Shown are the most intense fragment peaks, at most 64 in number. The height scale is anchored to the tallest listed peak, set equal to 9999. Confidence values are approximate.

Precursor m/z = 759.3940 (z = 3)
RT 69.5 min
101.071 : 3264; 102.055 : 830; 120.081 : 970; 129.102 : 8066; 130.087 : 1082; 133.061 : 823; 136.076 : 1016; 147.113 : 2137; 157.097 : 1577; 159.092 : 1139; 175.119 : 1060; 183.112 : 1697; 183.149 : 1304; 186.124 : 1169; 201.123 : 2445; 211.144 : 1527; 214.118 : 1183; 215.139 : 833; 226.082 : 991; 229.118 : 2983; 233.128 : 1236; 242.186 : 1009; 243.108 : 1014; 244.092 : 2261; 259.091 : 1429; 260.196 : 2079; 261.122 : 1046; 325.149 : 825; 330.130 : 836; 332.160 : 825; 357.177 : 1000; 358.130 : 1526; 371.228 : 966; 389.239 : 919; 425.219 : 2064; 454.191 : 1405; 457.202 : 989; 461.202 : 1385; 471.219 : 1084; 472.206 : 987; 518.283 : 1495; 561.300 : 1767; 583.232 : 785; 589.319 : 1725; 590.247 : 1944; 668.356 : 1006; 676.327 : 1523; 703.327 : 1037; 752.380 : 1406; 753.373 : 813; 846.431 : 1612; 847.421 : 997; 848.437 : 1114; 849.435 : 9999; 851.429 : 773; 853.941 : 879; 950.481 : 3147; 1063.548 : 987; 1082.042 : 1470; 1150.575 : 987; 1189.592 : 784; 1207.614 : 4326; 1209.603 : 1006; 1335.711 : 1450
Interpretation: IDQNVEELKGSLTPYAEELK
Posterior probability: 99%
Other candidates: -
Theoretical neutral mass: 2275.1584 Da
Precursor mass error: +0.8 ppm
Bond coverage: 15 of 19
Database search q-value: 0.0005
Peaks accounted for: y_1 (147.113), y_2 (260.196), y_3 (389.239), y_4 (518.283), y_5 (589.319), y_6 (752.380), y_7 (849.435), y_7++ (425.219), y_8 (950.481), y_11 (1207.614), y_12 (1335.711), y_12++ (668.356), y_15++ (853.941), y_19++ (1082.042), b_2 (229.118), b_3 (357.177), b_4 (471.219), y_1-H2O (129.102), y_1-NH3 (130.087), y_2-H2O (242.186), y_3-H2O (371.228), b_4-NH3 (454.191), a_2 (201.123), int. KG (186.124), int. NV (214.118), int. LT (215.139), int. PY-CO (233.128), int. QN (243.108), int. DQ (244.092), int. EE (259.091), int. PY (261.122), int. AEE (330.130), int. PYA (332.160), int. DQNV (457.202), int. PYAE (461.202), int. NVEE (472.206), int. PYAEE (590.247), int. PYAEEL (703.327), Imm-Q (101.071), Imm-E (102.055), Imm-Y (136.076)

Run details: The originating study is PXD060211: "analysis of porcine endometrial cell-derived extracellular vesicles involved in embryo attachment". In terms of species, the sample is from Sus scrofa domesticus. Conditions of this sample: strain: primary endometrial cells; material: extracellular vesicles from cell culture medium; medium: DMEM without fetal bovine serum. Cleavage enzyme: trypsin. The instrument used was Q Exactive.